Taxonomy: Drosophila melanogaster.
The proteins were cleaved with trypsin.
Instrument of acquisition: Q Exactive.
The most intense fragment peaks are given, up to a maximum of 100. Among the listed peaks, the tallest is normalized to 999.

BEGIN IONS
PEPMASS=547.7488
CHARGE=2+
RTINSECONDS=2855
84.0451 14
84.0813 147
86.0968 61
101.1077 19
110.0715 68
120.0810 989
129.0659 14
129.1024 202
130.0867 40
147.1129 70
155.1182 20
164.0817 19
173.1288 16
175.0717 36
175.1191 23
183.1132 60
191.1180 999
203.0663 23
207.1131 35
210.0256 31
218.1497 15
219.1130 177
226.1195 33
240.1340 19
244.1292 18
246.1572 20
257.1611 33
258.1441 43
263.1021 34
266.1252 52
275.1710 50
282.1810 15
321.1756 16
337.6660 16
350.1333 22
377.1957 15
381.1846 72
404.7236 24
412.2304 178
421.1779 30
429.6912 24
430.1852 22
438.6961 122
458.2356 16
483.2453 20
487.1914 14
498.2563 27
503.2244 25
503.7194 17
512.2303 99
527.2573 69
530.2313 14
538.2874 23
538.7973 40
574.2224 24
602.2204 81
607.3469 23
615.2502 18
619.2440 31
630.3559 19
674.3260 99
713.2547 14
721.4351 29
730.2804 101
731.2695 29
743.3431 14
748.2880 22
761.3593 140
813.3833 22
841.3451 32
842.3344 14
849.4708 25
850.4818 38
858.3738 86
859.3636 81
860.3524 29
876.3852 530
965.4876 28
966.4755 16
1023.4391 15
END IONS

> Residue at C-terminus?
K = lysine.

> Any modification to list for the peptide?
Yes. Reportable: deamidation on N3.

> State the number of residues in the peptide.
The peptide has 9 residues.

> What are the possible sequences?
AFN[+0.9840]SFDHQK (very high)

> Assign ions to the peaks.
- y1, 147.1129
- y2, 275.1710
- y3, 412.2304
- y4, 527.2573
- y5, 674.3260
- y5^2+, 337.6660
- y6, 761.3593
- y6^2+, 381.1846
- y7, 876.3852
- y7^2+, 438.6961
- y8^2+, 512.2303
- b2, 219.1130
- y1-18, 129.1024
- y1-17, 130.0867
- y2-18, 257.1611
- y2-17, 258.1441
- y6-18, 743.3431
- y7-18, 858.3738
- y7-17, 859.3636
- y7-18^2+, 429.6912
- y7-17^2+, 430.1852
- y8-18^2+, 503.2244
- y8-17^2+, 503.7194
- a2, 191.1180
- int(N[+0.9840]S-28), 175.0717
- int(N[+0.9840]S), 203.0663
- int(FN[+0.9840]), 263.1021
- int(HQ), 266.1252
- int(FN[+0.9840]S), 350.1333
- int(SFDH), 487.1914
- imm Q-17, 84.0451
- imm K-17, 84.0813
- imm K, 101.1077
- imm H, 110.0715
- imm F, 120.0810

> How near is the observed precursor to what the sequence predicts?
The error is +0.2 ppm, given a calculated m/z of 547.7487.